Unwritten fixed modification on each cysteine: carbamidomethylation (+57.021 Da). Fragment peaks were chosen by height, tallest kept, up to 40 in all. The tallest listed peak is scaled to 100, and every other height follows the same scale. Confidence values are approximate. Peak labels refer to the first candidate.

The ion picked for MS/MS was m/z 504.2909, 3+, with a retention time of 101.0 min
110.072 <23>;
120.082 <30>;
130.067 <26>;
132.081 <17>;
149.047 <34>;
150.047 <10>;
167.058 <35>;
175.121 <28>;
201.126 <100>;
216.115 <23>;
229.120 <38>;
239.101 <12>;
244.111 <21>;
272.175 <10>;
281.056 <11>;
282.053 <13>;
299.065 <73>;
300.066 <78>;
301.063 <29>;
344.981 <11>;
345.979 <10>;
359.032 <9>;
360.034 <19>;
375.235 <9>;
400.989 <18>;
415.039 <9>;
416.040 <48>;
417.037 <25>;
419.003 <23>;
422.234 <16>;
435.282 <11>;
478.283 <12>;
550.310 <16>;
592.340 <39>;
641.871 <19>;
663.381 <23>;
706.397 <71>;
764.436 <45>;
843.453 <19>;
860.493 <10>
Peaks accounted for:
175.12 y1 +R
706.40 y6
843.45 y7 +H
422.23 y7++
592.34 y11++
641.87 y12++ +V
229.12 b2 +DL
201.13 a2
110.07 immonium H
120.08 immonium F
First choice: DLVGLGLHPLFSSR, 0.85
Formula: C69H111N19O19 | Protein match: ATP-dependent RNA helicase DDX54 (DDX54, Q8TDD1) | Location: 538-551 | Observed mass: 1509.851 Da | Specificity: one end was not made by the enzyme

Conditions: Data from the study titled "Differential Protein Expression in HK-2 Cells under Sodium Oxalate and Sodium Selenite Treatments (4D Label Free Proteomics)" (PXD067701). The origin of the sample is Homo sapiens. Recorded for this sample: strain: HK-2; material: cells. Digestion of the proteins employed trypsin. These are HCD spectra acquired on Q Exactive.